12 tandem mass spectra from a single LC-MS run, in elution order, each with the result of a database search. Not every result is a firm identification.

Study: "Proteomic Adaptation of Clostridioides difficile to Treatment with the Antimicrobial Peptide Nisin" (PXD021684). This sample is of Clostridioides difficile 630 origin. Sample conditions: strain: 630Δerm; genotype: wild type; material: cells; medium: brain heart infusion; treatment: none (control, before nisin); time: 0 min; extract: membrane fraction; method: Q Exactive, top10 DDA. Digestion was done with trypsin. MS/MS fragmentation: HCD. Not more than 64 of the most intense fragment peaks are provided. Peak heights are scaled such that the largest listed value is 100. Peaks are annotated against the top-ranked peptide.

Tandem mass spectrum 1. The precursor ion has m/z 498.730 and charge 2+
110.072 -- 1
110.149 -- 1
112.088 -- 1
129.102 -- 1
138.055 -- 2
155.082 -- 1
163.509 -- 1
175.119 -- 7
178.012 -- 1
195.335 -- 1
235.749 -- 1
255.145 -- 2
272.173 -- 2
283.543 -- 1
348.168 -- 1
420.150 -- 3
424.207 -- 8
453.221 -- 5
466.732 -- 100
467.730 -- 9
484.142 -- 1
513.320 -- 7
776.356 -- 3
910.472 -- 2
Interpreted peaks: no assignments
Potential peptides: unidentified

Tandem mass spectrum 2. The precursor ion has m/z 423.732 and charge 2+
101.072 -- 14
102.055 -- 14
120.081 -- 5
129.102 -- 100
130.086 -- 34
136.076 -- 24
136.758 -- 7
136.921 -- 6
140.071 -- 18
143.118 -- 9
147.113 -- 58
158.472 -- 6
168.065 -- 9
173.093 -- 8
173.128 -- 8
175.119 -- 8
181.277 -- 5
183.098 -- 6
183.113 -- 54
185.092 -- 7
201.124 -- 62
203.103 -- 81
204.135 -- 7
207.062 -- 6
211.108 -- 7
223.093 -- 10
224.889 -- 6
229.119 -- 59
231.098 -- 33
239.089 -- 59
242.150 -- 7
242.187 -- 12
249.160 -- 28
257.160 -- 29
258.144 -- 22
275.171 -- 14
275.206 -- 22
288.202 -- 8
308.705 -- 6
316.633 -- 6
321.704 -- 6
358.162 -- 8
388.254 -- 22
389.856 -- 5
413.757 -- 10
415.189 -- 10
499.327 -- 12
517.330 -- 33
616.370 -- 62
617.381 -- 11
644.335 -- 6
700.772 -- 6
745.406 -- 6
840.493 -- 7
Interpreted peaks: 101.072 = immonium Q, 102.055 = immonium E, 129.102 = y1-18, 130.086 = y1-17, 147.113 = y1, 203.103 = a2, 231.098 = b2, 257.160 = y2-18, 258.144 = y2-17, 275.171 = y2, 358.162 = internal-EVE, 388.254 = y3, 616.370 = y5, 745.406 = y6
Potential peptides:
#1 TEVEIQK (probable)
Intensity explained: 46%
From protein: ABC-type transport system, multidrug-family ATP-binding protein/permease (CD630_10180, Q18AL8)

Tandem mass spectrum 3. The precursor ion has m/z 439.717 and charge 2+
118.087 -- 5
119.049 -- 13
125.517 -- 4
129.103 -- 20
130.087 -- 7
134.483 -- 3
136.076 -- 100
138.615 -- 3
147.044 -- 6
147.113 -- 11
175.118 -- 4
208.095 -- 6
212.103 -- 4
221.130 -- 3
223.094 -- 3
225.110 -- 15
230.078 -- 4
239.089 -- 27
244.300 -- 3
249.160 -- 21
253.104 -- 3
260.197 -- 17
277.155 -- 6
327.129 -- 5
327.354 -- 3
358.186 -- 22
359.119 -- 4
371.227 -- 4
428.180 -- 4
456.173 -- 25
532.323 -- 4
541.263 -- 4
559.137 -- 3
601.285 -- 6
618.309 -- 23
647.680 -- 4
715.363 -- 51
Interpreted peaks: 129.103 = y1-18, 130.087 = y1-17, 136.076 = immonium Y, 147.113 = y1, 212.103 = internal-PN, 230.078 = internal-ND, 260.197 = y2, 327.129 = internal-PND, 358.186 = y6^2+, 359.119 = internal-NDE, 371.227 = y3-18, 456.173 = internal-PNDE, 601.285 = y5-17, 618.309 = y5, 715.363 = y6
Potential peptides:
#1 YPNDEIK (likely)

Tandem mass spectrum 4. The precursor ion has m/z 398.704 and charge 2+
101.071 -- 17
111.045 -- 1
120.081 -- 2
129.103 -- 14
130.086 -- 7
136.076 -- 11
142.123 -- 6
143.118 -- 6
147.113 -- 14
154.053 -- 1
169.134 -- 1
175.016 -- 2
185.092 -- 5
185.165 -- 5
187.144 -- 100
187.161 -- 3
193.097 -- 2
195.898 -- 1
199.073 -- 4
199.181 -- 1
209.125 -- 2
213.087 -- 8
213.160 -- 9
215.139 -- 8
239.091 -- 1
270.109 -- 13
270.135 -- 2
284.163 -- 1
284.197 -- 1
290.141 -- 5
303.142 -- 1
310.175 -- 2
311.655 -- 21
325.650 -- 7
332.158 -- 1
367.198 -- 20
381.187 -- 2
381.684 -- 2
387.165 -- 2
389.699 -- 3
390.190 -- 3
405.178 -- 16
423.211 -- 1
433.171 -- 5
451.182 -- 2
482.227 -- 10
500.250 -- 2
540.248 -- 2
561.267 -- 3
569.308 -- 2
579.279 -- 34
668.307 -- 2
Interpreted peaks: no assignments
Potential peptides: unidentified

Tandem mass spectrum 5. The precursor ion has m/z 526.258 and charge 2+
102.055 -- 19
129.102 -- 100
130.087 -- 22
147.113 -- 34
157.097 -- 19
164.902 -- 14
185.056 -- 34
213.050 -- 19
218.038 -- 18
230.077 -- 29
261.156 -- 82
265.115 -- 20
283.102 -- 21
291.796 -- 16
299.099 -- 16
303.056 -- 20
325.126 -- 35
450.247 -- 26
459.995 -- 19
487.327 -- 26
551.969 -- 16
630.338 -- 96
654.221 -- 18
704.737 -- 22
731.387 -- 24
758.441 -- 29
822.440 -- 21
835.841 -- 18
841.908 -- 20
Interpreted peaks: 129.102 = y1-18, 130.087 = y1-17, 147.113 = y1, 213.050 = b2-17, 230.077 = b2, 261.156 = y2, 299.099 = b3-18, 487.327 = y4, 758.441 = y7-64, 822.440 = y7
Potential peptides:
#1 DNSTM[Oxidation]ILNK (probable)
Intensity explained: 44%
From protein: Phosphoesterase (CD630_11230, Q18AY0)

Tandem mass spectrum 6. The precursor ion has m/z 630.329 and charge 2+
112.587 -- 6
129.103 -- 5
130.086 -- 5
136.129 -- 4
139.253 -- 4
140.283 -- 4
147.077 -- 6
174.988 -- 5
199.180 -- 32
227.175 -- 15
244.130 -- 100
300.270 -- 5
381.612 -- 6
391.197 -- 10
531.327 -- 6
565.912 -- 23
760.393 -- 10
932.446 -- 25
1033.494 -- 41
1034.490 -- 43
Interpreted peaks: no assignments
Potential peptides: none found

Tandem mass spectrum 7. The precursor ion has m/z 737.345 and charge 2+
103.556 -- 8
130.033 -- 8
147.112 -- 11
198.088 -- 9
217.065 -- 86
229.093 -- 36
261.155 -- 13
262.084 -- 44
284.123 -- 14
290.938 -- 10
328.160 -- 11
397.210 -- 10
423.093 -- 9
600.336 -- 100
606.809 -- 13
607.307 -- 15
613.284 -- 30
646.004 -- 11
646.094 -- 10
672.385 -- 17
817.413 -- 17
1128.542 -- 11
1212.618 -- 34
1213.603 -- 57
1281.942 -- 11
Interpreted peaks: 147.112 = y1, 198.088 = b2-64, 261.155 = y2, 262.084 = b2, 284.123 = internal-PGE, 397.210 = internal-PGEL, 600.336 = y5, 606.809 = y11^2+, 607.307 = y11^2+ isotope, 613.284 = internal-PGELTD, 1212.618 = y11
Potential peptides:
#1 M[Oxidation]NPGELTDPEINK (possible)

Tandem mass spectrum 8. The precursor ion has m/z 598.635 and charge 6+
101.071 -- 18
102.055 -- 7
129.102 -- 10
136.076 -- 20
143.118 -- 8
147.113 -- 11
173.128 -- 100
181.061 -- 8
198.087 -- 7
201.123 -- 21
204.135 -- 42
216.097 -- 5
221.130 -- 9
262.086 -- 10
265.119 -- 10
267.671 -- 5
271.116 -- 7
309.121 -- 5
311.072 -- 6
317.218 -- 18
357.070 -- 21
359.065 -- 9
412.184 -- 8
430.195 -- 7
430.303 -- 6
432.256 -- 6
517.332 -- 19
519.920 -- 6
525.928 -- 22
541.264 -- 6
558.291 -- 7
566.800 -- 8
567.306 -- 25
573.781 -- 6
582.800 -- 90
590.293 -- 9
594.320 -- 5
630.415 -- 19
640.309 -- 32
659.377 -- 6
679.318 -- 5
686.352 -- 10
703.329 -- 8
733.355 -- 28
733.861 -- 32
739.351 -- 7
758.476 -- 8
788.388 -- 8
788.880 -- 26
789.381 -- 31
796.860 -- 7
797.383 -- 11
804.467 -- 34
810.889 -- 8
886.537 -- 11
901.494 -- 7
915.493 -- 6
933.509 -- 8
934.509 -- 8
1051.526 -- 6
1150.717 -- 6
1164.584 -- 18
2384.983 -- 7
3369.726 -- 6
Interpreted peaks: no assignments
Potential peptides: no confident match

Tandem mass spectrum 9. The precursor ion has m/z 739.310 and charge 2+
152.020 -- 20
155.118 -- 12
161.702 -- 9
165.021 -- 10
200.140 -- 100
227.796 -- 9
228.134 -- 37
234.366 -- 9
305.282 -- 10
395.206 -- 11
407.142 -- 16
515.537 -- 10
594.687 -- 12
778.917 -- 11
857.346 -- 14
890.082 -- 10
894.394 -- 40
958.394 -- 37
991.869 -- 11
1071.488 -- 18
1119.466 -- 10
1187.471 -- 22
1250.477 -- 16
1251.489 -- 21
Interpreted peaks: no assignments
Potential peptides: not identified

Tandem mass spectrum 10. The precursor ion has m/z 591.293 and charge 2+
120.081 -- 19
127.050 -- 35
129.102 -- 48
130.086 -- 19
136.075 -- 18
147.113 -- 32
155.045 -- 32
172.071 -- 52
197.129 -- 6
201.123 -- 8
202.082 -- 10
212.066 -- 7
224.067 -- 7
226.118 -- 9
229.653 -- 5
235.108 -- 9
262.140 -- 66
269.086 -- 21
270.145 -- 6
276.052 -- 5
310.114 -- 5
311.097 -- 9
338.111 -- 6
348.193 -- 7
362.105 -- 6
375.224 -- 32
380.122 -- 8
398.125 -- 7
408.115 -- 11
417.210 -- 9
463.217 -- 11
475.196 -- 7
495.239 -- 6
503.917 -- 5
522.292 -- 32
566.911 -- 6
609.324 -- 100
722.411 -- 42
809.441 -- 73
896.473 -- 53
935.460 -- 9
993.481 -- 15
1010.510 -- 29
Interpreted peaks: 120.081 = immonium F, 129.102 = y1-18, 130.086 = y1-17, 147.113 = y1, 202.082 = b2, 262.140 = y2, 348.193 = internal-SLF, 375.224 = y3, 522.292 = y4, 722.411 = y6
Potential peptides:
#1 NSSNGSLFLDK (probable)
Intensity explained: 34%

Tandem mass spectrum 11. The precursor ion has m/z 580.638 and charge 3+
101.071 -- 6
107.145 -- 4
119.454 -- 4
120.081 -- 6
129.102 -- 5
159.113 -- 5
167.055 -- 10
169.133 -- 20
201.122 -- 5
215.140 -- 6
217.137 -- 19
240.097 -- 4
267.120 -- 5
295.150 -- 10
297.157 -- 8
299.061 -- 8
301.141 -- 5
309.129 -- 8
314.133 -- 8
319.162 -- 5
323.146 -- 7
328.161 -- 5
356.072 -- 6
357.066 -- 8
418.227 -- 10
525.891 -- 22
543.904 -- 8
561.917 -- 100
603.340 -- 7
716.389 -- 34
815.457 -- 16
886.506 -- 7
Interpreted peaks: 101.071 = immonium Q, 129.102 = y1-18, 217.137 = a2, 297.157 = internal-PAQ, 314.133 = internal-PDT, 319.162 = y3, 418.227 = y4, 716.389 = y7, 815.457 = y8
Potential peptides:
#1 IMPDTPAQAVGLQVGDK (probable)
Intensity explained: 29%
From protein: Zinc metalloprotease (CD630_21290, Q185R9)

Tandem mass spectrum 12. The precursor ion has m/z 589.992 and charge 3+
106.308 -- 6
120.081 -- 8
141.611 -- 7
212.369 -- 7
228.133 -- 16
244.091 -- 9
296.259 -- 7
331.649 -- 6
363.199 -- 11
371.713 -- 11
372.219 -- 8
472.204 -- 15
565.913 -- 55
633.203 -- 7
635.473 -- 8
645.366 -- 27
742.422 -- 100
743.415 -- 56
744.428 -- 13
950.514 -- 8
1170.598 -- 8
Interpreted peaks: 228.133 = b2, 244.091 = internal-NE, 363.199 = y7-17^2+, 371.713 = y7^2+, 472.204 = b4, 645.366 = y6, 742.422 = y7
Potential peptides:
#1 INEDIINLTPNSGIVR (probable)
Intensity explained: 48%
From protein: PTS system, glucose-like IIBC component (CD630_25100, Q182J8)